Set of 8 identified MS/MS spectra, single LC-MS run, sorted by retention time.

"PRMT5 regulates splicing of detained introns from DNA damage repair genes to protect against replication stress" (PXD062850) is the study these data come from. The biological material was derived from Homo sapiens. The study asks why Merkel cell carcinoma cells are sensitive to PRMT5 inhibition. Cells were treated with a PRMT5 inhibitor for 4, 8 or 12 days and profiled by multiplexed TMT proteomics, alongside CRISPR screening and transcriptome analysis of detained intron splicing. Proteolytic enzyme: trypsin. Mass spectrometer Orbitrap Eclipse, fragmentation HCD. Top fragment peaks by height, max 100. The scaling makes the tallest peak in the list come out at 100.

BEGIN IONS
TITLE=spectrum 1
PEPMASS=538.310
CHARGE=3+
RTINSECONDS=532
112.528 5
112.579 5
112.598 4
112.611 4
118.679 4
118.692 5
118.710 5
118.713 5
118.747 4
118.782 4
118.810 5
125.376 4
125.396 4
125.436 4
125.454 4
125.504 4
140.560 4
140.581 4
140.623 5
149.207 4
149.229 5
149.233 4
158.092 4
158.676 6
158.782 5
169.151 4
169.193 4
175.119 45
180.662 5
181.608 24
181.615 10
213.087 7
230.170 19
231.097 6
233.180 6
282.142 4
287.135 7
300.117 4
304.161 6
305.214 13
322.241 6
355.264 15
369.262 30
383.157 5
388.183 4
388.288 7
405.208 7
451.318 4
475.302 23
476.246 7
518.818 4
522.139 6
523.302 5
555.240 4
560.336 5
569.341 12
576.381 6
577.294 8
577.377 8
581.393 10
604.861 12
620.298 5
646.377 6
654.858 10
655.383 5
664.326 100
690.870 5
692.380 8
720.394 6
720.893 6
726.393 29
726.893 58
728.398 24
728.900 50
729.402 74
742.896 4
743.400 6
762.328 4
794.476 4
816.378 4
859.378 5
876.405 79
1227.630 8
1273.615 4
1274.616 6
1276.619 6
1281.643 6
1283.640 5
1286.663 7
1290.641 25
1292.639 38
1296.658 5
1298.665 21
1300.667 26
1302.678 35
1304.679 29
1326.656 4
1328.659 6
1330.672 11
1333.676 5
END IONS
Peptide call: [TMTpro]-K[TMTpro]PDSTATER
Confidence in the match: high
Annotated peaks: y1-NH3 = 158.092; y1 = 175.119; y2-NH3 = 287.135; PDS internal = 300.117; y2 = 304.161; tag ion = 305.214; b1++ = 369.262; y3-NH3 = 388.183; y3 = 405.208; b3++ = 475.302; y4 = 476.246; b4++ = 518.818; b5-H2O++ = 560.336; b5++ = 569.341; y5 = 577.294; b6++ = 604.861; b7-H2O++ = 646.377; b7++ = 655.383; y6 = 664.326; y7-NH3 = 762.328; y8-NH3 = 859.378; y8 = 876.405

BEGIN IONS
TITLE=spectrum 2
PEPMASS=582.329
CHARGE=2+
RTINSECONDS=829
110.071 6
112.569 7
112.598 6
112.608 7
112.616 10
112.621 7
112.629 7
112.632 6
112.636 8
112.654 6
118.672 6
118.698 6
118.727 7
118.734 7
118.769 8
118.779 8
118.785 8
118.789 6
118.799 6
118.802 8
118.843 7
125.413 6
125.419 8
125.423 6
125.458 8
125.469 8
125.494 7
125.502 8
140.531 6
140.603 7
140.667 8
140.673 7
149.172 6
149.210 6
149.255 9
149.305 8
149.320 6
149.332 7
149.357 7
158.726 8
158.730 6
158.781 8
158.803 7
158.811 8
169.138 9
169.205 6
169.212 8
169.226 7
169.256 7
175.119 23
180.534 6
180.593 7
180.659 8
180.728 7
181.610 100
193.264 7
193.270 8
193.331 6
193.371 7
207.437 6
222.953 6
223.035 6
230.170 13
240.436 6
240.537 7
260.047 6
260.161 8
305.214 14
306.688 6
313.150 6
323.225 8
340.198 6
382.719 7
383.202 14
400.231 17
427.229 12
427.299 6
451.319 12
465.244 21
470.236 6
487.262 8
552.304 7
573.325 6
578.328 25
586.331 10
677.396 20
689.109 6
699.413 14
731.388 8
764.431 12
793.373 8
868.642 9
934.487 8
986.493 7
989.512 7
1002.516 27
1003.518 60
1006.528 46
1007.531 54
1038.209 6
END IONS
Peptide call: [TMTpro]-C[Carbamidomethyl]IVSPAGR
Confidence in the match: high
Annotated peaks: y1 = 175.119; tag ion = 305.214; y4-NH3 = 383.202; y4 = 400.231; b1 = 465.244; y5-NH3 = 470.236; y5 = 487.262; p-H2O++ = 573.325; b2 = 578.328; y6 = 586.331; b3 = 677.396; y7 = 699.413; b4 = 764.431

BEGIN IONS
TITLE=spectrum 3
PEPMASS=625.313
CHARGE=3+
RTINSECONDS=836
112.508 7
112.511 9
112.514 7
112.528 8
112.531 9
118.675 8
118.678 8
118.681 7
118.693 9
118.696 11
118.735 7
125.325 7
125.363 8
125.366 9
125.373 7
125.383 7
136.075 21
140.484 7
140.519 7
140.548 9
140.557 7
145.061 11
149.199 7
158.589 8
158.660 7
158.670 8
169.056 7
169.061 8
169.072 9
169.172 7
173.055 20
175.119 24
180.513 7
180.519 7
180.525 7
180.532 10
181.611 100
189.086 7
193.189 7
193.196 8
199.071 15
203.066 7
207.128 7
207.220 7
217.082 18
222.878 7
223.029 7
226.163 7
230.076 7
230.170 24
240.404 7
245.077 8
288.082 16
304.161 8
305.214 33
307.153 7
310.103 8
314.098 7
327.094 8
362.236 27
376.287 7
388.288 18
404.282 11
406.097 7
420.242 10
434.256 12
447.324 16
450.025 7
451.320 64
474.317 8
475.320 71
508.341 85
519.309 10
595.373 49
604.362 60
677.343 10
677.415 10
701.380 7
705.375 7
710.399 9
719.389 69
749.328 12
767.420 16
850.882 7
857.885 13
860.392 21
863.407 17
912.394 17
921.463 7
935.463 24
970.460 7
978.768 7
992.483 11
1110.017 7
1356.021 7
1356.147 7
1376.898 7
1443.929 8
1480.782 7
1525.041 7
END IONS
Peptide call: [TMTpro]-GLEDTDGDGDSGK[TMTpro]
Confidence in the match: high
Annotated peaks: y1++ = 226.163; GDG internal = 230.076; DGD internal = 288.082; tag ion = 305.214; b1 = 362.236; a2 = 447.324; y1 = 451.320; b2 = 475.320; y2 = 508.341; y3 = 595.373; b3 = 604.362; b4-H2O = 701.380; y4 = 710.399; b4 = 719.389; y5 = 767.420; y7-H2O = 921.463; b6 = 935.463; b7 = 992.483

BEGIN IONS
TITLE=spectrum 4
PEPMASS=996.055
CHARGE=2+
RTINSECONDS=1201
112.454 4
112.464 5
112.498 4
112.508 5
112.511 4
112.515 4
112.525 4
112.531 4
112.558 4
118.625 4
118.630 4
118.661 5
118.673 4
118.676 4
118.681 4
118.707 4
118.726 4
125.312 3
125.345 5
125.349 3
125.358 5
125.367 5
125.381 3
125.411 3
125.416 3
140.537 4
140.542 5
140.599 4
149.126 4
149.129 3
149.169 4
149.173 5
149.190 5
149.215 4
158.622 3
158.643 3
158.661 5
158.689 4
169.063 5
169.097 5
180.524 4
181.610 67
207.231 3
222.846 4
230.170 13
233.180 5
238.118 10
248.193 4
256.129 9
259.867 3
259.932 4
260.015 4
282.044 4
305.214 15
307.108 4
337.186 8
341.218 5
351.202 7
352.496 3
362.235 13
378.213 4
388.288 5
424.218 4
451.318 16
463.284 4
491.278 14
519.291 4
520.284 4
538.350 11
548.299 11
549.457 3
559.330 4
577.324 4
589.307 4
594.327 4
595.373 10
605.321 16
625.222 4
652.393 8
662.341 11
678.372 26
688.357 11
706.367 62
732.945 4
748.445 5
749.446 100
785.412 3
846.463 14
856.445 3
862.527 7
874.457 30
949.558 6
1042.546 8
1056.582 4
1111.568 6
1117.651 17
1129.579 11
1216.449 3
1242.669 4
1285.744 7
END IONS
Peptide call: [TMTpro]-GEGGTPAPASLPGGSK[TMTpro]
Confidence in the match: high
Annotated peaks: PA internal = 169.097; GTP-H2O internal = 238.118; GTP internal = 256.129; tag ion = 305.214; PAPA internal = 337.186; b1 = 362.235; PAPAS internal = 424.218; y1 = 451.318; a2 = 463.284; b2 = 491.278; y2 = 538.350; b3 = 548.299; y9++ = 559.330; a4 = 577.324; y3 = 595.373; b4 = 605.321; y4 = 652.393; a5 = 678.372; b5-H2O = 688.357; b5 = 706.367; y5 = 749.446; b6-H2O = 785.412; a7 = 846.463; b7-H2O = 856.445; y6 = 862.527; b7 = 874.457; y7 = 949.558; b9 = 1042.546; b10-H2O = 1111.568; y9 = 1117.651; b10 = 1129.579; b11 = 1242.669; y11 = 1285.744

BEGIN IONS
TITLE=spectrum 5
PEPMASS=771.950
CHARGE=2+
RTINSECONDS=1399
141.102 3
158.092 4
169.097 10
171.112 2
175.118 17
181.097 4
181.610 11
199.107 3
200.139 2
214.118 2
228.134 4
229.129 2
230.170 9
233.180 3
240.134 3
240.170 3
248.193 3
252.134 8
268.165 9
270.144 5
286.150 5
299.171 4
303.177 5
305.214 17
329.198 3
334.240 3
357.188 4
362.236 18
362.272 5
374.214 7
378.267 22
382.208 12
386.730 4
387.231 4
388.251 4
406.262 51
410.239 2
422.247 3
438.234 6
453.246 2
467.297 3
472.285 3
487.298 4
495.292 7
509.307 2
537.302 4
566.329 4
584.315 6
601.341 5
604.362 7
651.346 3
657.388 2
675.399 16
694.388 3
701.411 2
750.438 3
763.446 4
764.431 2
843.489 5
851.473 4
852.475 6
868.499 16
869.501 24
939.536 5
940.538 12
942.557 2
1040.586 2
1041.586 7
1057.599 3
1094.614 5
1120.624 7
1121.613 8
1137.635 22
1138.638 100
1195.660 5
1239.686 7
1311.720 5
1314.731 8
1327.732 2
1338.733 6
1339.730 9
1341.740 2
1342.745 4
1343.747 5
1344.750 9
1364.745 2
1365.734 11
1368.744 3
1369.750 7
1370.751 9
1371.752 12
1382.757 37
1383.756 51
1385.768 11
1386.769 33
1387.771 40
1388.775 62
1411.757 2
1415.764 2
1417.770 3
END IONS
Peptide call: [TMTpro]-TPTAPAVNLAGAR
Confidence in the match: high
Annotated peaks: y1-NH3 = 158.092; y1 = 175.118; y2-NH3 = 229.129; APA internal = 240.134; PTA-H2O internal = 252.134; PAV internal = 268.165; PTA internal = 270.144; y3-NH3 = 286.150; NLA internal = 299.171; y3 = 303.177; tag ion = 305.214; y4-NH3 = 357.188; y4 = 374.214; a1 = 378.267; PAVN internal = 382.208; b1 = 406.262; PTAPA internal = 438.234; y5 = 487.298; PAVNL internal = 495.292; PTAPAV internal = 537.302; PAVNLA internal = 566.329; y6-NH3 = 584.315; y6 = 601.341; b3 = 604.362; b4-H2O = 657.388; b4 = 675.399; b6 = 843.489; y9-NH3 = 851.473; y9 = 868.499; y10 = 939.536; b7 = 942.557; y11 = 1040.586; y12 = 1137.635

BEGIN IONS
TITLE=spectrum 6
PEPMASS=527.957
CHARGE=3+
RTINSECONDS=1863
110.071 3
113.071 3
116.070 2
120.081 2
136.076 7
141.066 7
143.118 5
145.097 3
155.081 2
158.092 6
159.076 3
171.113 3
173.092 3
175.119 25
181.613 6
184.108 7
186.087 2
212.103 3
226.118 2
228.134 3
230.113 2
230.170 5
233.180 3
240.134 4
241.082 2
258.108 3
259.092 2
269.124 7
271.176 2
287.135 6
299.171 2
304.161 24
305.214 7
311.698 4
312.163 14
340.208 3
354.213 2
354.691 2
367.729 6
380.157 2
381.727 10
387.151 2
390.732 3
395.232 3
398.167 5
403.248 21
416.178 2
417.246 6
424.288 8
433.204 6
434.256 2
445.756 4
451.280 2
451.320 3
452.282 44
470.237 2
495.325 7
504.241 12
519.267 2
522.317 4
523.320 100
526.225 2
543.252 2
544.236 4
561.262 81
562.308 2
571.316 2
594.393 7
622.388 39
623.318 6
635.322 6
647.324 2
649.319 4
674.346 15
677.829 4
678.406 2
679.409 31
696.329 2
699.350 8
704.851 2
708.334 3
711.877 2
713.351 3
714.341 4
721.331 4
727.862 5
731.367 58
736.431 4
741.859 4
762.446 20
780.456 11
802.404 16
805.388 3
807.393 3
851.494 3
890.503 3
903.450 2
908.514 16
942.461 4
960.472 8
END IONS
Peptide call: [TMTpro]-FAVGTAGLGAEER
Confidence in the match: high
Annotated peaks: immonium F = 120.081; GT-H2O internal = 141.066; AV-CO internal = 143.118; TA-CO internal = 145.097; TA-H2O internal = 155.081; y1-NH3 = 158.092; GT internal = 159.076; AV internal = 171.113; TA internal = 173.092; y1 = 175.119; GTA-H2O internal = 212.103; AVG internal = 228.134; GTA internal = 230.113; EE-H2O internal = 241.082; GAE internal = 258.108; EE internal = 259.092; y2-NH3 = 287.135; AGLG internal = 299.171; y2 = 304.161; tag ion = 305.214; GAEE internal = 387.151; y3-NH3 = 416.178; a1 = 424.288; y3 = 433.204; b1 = 452.282; a2 = 495.325; y4 = 504.241; b2 = 523.320; y5-H2O = 543.252; y5-NH3 = 544.236; y5 = 561.262; a3 = 594.393; b3 = 622.388; y6 = 674.346; b4 = 679.409; y7-H2O = 713.351; y7-NH3 = 714.341; y7 = 731.367; b5-H2O = 762.446; b5 = 780.456; y8 = 802.404; b6 = 851.494; b7-H2O = 890.503; y9 = 903.450; b7 = 908.514; y10-H2O = 942.461; y10 = 960.472

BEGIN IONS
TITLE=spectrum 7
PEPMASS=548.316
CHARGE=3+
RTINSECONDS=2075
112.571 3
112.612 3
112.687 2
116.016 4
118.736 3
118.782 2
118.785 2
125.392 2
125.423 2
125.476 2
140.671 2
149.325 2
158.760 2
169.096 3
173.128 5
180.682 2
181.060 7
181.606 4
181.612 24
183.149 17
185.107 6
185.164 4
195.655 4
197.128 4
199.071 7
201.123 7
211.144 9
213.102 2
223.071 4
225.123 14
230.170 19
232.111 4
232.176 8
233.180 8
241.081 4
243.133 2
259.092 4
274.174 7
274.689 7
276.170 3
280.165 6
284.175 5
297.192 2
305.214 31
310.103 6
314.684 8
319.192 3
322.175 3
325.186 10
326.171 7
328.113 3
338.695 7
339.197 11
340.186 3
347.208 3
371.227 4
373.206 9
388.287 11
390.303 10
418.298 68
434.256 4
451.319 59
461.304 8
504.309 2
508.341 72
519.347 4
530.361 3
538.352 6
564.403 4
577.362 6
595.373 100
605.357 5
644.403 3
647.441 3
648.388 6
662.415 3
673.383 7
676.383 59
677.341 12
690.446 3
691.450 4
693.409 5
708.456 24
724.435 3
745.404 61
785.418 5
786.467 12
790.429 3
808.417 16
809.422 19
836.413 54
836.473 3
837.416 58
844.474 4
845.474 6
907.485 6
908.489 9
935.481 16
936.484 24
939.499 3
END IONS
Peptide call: [TMTpro]-IEEC[Carbamidomethyl]VLSGK[TMTpro]
Confidence in the match: high
Annotated peaks: LS-CO internal = 173.128; LS internal = 201.123; EE-H2O internal = 241.081; EE internal = 259.092; tag ion = 305.214; a1 = 390.303; b1 = 418.298; y1 = 451.319; y2 = 508.341; a2 = 519.347; y3-H2O = 577.362; y3 = 595.373; a3 = 648.388; b3 = 676.383; y4-H2O = 690.446; y4 = 708.456; a4 = 808.417; b4 = 836.413; b4 iso1 = 837.416; a5 = 907.485; b5 = 935.481

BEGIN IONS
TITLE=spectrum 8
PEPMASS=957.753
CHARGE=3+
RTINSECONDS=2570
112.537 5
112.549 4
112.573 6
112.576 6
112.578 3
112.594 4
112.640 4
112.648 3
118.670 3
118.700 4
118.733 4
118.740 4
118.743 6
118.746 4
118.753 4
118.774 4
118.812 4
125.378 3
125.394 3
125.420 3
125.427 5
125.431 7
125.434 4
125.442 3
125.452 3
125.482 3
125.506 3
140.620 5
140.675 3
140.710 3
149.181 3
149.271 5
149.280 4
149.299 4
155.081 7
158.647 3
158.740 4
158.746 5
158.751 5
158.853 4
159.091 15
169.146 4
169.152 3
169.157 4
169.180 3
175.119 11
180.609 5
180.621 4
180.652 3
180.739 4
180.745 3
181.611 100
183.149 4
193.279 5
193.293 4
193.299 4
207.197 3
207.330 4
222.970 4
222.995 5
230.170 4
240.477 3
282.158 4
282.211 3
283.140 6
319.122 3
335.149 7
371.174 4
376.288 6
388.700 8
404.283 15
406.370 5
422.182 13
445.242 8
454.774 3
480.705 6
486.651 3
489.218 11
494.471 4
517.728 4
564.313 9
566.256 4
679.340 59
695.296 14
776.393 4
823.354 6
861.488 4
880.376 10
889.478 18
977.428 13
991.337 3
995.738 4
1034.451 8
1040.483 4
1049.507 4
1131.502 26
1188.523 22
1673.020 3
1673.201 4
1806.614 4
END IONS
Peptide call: [TMTpro]-VC[Carbamidomethyl]DPLC[Carbamidomethyl]SSGGC[Carbamidomethyl]WGPGPGQC[Carbamidomethyl]LSC[Carbamidomethyl]R
Confidence in the match: high
Annotated peaks: GP internal = 155.081; immonium W = 159.091; y1 = 175.119; PGQ internal = 283.140; y2 = 335.149; PLC[Carbamidomethyl] internal = 371.174; a1 = 376.288; b1 = 404.283; y3 = 422.182; y8-NH3++ = 480.705; y8++ = 489.218; y9++ = 517.728; b2 = 564.313; y10++ = 566.256; b3 = 679.340; y5 = 695.296; b4 = 776.393; y6 = 823.354; a5 = 861.488; y7 = 880.376; b5 = 889.478; y8 = 977.428; y9 = 1034.451; b6 = 1049.507; y10 = 1131.502; y11 = 1188.523